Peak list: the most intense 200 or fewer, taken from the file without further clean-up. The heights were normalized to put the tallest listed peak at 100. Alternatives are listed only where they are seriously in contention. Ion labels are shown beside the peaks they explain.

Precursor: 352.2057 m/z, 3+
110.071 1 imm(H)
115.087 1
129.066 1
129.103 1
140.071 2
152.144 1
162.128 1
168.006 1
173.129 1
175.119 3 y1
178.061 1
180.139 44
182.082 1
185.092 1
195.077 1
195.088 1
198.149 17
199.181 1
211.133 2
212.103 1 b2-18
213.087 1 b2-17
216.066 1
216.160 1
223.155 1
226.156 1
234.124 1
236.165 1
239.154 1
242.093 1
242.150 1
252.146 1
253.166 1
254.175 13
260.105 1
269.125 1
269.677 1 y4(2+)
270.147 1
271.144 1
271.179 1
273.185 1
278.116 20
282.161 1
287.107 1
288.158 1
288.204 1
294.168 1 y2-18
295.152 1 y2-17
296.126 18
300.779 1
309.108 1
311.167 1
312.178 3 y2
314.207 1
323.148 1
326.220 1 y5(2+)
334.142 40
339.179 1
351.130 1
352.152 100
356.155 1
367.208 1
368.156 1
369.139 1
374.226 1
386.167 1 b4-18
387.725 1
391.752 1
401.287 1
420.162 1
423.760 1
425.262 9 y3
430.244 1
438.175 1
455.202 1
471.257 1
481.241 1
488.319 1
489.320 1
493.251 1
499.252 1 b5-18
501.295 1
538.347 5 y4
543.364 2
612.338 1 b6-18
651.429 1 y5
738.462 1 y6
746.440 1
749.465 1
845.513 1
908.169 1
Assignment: QTSSLIIHR
Match confidence: fairly confident, 90%
PTMs: none
Share of listed intensity explained: 9%
Cleavages seen: 6 of 8
Order taken from the database: Q1-S3

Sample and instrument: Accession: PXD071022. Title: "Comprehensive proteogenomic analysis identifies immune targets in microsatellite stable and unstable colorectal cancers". Sample species: Homo sapiens. Sample conditions: material: primary tumor tissue (colon); clinical group: colorectal adenocarcinoma; extract: HLA class I peptides (W6/32 immunoprecipitation). No protease was added before measurement. Instrument for these spectra: Orbitrap Ascend.